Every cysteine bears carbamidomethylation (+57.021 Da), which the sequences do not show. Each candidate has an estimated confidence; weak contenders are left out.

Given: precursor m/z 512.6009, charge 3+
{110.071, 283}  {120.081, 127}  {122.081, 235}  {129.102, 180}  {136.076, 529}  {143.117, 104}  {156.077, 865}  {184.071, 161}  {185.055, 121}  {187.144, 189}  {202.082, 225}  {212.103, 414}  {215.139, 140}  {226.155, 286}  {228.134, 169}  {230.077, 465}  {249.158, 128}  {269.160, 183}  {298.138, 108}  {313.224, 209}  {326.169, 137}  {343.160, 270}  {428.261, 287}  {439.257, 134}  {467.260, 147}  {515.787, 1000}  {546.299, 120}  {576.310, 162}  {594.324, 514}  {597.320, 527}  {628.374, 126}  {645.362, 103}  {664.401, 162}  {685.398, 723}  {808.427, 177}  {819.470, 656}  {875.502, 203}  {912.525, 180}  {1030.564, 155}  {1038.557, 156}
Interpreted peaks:
110.071	immonium H
136.076	immonium Y
156.077	y1
202.082	a2
212.103	internal PN
226.155	internal PK
230.077	b2
269.160	y2
326.169	internal PEV
343.160	b3
439.257	internal PEVL
467.260	y8++
515.787	y9++
576.310	y5-H2O
594.324	y5
597.320	y10++
664.401	internal PKPEVL
819.470	y7
1030.564	y9
Interpretation: NDLYPNPKPEVLH
Conf.: secure
Mods: none
Formula: C70H106N18O21
Precursor mass error: +1.9 ppm
Intensity explained: 64%
Species: Homo sapiens
Order taken from the database: N1-D2, P7-K8, P9-V11

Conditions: The sample was obtained from Homo sapiens. The method of fragmentation was HCD.